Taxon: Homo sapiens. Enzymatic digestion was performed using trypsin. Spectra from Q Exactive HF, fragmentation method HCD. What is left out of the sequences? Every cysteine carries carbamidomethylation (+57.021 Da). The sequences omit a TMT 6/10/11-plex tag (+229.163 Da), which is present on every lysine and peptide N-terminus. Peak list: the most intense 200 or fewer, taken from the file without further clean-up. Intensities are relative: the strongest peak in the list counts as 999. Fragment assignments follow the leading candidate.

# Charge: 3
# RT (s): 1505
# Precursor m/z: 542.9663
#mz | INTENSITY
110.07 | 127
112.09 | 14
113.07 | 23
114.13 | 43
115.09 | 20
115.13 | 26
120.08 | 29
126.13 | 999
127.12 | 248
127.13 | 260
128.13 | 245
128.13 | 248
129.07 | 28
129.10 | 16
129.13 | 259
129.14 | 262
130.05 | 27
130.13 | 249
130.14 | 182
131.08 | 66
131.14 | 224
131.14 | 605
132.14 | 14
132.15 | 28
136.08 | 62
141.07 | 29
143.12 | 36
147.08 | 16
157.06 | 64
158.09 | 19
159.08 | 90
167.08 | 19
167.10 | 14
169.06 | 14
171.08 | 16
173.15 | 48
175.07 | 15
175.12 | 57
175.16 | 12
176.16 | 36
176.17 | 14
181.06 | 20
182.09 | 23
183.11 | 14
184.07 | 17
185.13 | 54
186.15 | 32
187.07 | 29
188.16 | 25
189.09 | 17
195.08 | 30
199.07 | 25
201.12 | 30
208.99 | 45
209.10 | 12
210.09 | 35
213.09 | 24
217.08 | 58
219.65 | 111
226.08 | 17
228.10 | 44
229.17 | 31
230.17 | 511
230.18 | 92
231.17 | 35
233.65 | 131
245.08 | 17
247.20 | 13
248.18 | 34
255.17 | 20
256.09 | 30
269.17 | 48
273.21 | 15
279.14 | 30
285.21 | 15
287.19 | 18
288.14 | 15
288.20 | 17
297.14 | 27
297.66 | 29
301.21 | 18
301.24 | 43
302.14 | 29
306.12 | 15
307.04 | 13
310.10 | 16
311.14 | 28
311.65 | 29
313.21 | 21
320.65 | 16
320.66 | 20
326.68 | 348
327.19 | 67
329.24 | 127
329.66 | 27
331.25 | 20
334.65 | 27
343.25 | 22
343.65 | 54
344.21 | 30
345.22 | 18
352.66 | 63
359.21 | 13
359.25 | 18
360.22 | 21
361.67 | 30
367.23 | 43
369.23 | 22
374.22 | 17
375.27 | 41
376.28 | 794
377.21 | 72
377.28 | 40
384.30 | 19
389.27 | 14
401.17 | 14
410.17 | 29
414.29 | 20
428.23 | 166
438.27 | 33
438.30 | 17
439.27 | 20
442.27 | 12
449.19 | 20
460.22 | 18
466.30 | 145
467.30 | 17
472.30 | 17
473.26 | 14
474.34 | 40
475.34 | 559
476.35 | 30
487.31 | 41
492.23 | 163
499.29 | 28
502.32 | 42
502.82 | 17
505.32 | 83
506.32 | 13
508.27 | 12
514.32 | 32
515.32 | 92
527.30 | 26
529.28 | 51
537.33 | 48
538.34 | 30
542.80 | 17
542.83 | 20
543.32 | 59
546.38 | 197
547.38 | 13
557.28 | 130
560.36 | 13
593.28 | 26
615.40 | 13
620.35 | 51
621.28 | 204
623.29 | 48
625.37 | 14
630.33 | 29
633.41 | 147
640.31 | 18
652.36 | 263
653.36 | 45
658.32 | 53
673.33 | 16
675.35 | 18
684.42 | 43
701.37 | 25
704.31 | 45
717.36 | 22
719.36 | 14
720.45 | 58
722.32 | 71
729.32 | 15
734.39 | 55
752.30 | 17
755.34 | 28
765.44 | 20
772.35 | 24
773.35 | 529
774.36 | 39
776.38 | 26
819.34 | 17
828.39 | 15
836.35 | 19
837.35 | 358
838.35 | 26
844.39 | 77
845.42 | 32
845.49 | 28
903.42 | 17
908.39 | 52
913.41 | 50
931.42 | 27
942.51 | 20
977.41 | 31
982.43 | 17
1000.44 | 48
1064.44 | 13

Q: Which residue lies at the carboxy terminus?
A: Lysine, i.e. K.

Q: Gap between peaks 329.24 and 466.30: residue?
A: The gap is 137.06, which matches histidine (H), residue mass 137.06.

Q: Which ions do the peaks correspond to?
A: y1 = 376.28; y2 = 505.32; y3 = 620.35; y4 = 734.39; b1 = 329.24; b2 = 466.30; b2(2+) = 233.65; b3 = 537.33; b3(2+) = 269.17; b4 = 652.36; b4(2+) = 326.68; b5 = 765.44; y1-NH3 = 359.25; y2-H2O = 487.31; y4-NH3 = 717.36; y5-NH3 = 845.42; b5-H2O(2+) = 374.22; a1 = 301.24; a2 = 438.30; Imm-H = 110.07; whole tag = 230.17; reporter = 126.13; reporter = 127.12; reporter = 127.13; reporter = 128.13; reporter = 128.13; reporter = 129.13; reporter = 129.14; reporter = 130.13; reporter = 130.14; reporter = 131.14; reporter = 131.14; reporter 13C = 132.14; reporter 13C = 132.15; whole tag 13C = 231.17; b4(2+) 13C = 327.19; y1 13C = 377.28; b2 13C = 467.30; y2 13C = 506.32; b3 13C = 538.34; b4 13C = 653.36

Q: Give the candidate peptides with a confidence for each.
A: VHADIQNDEK (near certain)
Likely also present: M(+15.99)DETDASSAVK/3 at m/z 543.28, with y2 = 475.34; b2 = 492.23; y3 = 546.38; b3 = 621.28; y4 = 633.41; y5 = 720.45; b4 = 722.32; b5 = 837.35; b6 = 908.39